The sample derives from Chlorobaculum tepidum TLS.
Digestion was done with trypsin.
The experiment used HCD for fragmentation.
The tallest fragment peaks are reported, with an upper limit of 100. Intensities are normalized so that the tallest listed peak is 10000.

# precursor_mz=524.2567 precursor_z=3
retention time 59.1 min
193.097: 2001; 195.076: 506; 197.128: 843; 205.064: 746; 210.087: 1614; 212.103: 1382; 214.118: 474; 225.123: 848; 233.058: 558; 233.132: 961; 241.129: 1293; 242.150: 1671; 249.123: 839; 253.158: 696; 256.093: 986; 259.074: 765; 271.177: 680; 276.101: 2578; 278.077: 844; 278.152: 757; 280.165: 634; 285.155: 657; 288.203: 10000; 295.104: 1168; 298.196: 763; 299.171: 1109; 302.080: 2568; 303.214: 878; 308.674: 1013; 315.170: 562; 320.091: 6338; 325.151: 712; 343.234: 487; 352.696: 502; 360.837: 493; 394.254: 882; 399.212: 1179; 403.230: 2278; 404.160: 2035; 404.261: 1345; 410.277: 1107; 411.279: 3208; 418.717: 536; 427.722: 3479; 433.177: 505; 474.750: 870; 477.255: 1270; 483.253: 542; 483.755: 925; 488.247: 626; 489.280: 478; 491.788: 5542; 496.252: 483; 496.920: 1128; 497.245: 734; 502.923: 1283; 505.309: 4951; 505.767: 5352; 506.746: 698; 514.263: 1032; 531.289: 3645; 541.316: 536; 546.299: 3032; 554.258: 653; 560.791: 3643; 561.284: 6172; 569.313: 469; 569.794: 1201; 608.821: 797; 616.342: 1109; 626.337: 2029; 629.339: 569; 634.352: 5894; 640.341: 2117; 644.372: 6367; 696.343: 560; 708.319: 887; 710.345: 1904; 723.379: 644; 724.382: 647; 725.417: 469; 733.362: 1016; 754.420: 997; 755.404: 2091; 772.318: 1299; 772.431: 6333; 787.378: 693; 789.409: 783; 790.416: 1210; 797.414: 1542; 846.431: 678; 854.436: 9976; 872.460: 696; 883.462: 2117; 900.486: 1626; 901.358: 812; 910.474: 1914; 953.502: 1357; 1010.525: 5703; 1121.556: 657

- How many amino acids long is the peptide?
  Number of residues: 14.

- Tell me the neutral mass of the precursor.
  1569.748 Da, which is the difference m/z − 1.00728 multiplied by 3.

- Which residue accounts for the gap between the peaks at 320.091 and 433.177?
  The gap equals 113.086 and corresponds to leucine or isoleucine (L/I), which has a residue mass of 113.084.

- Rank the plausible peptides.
  DGM(ox)LQGVGYETTKR - 99%

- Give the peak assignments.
  internal GVG at 214.118 | y4(2+) at 253.158 | b3-64 at 256.093 | internal QGV at 285.155 | internal LQG at 299.171 | b3-18 at 302.080 | y2 at 303.214 | y5-18(2+) at 308.674 | b3 at 320.091 | y6(2+) at 399.212 | y3 at 404.261 | y7-18(2+) at 418.717 | y7(2+) at 427.722 | b4 at 433.177 | y8(2+) at 477.255 | precursor-64(3+) at 502.923 | y4 at 505.309 | y9(2+) at 505.767 | b6-64 at 554.258 | y10-18(2+) at 560.791 | y10-17(2+) at 561.284 | y10(2+) at 569.794 | y5-18 at 616.342 | y11(2+) at 626.337 | y5 at 634.352 | b8-64 at 710.345 | y6 at 797.414 | y7 at 854.436 | y8 at 953.502 | y9 at 1010.525 | y10-17 at 1121.556
Probably co-isolated: M(ox)QQLQDLR [z=2] - b2 at 276.101 | y2 at 288.203 | y3 at 403.230 | b3 at 404.160 | y4 at 531.289 | y5 at 644.372 | y6 at 772.431 | y7 at 900.486